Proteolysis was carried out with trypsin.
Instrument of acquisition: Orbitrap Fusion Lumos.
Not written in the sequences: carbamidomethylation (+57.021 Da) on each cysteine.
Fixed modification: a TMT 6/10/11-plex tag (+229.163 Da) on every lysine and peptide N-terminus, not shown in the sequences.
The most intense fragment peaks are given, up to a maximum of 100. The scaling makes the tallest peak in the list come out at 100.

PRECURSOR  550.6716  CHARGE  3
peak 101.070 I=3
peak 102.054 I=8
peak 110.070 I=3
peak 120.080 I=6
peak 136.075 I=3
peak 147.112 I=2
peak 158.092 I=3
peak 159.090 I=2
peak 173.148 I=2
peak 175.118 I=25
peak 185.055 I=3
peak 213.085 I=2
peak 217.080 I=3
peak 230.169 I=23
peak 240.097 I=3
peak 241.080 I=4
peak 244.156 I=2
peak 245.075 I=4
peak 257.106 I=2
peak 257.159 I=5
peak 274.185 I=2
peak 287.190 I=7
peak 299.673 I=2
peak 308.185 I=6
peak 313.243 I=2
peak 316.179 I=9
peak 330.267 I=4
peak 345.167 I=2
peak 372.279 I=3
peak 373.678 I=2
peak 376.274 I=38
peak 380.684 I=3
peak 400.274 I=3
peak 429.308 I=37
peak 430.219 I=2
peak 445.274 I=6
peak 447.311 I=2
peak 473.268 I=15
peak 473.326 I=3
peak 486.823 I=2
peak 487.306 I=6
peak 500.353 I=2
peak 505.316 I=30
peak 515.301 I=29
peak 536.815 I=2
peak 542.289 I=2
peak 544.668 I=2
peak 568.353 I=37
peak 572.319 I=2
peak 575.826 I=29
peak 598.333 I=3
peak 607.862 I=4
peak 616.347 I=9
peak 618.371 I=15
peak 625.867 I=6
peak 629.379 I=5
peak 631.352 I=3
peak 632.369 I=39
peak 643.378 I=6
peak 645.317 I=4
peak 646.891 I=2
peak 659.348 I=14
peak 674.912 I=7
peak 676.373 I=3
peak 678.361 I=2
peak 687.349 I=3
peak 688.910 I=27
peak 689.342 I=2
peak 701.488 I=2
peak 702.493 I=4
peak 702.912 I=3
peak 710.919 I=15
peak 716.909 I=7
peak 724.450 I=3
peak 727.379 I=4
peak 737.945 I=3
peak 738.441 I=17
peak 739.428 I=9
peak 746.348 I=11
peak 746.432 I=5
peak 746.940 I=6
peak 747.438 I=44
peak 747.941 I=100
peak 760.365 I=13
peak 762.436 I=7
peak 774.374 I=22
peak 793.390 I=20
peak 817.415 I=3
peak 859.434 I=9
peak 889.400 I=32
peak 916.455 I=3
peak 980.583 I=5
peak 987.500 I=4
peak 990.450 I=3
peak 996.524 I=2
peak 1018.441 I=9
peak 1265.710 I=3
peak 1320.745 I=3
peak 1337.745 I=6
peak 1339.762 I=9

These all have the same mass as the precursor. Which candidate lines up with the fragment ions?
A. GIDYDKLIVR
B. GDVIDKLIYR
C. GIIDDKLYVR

Selected: A, GIDYDKLIVR.

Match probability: 0.99
Ion assignments: b(7)++ at 632.369, y(7)++ at 568.353, y(5)++ at 429.308, b(6)++ at 575.826, b(3)+ at 515.301, b(8)++ at 688.910, y(1)+ at 175.118, cleaved tag at 230.169, b(5)+ at 793.390, b(9)++ at 738.441, b(1)+ at 287.190, a(3)+ at 487.306, y(8)++ at 625.867, y(2)-NH3+ at 257.159, b(2)+ at 400.274, a(2)+ at 372.279, Imm-Y at 136.075, y(1)-NH3+ at 158.092, y(6)++ at 486.823, b(4)+ at 678.361, p-H2O+++ at 544.668, y(2)+ at 274.185, y(4)+ at 500.353